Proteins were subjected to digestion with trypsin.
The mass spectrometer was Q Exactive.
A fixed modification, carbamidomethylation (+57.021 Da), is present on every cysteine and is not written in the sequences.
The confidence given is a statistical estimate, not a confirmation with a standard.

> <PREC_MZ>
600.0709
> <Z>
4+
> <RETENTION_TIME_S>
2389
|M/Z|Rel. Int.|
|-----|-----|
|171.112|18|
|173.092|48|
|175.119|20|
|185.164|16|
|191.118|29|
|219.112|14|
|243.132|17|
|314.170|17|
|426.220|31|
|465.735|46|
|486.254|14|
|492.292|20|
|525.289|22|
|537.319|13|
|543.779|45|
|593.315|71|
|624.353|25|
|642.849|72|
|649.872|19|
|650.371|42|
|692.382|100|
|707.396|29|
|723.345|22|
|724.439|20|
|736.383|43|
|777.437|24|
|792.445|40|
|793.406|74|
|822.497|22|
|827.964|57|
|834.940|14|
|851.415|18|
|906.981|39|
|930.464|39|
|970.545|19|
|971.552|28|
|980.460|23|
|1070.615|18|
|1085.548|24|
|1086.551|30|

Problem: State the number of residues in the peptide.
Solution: Residues: 25.

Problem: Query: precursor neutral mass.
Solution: 2396.254 Da, found by subtracting 1.00728 from the m/z and multiplying the difference by 4.

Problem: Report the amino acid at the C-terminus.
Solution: Arginine (R)

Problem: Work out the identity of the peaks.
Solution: 171.11: AV internal; 173.09: b2; 175.12: y1; 243.13: IE internal; 314.17: AIE internal; 465.74: y9(2+); 486.25: b5; 543.78: y11(2+); 593.32: y12(2+); 642.85: y13(2+); 692.38: y14(2+); 736.38: y7; 777.44: y16(2+); 793.41: y8; 834.94: y17(2+); 906.98: y19(2+); 930.46: y9; 1086.55: y11

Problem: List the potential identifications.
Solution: TAIEAVGSDGIVVVGVHGPGAHQAR
How sure: 99%
Alternatives: n/a

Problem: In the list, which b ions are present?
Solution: b2 and b5.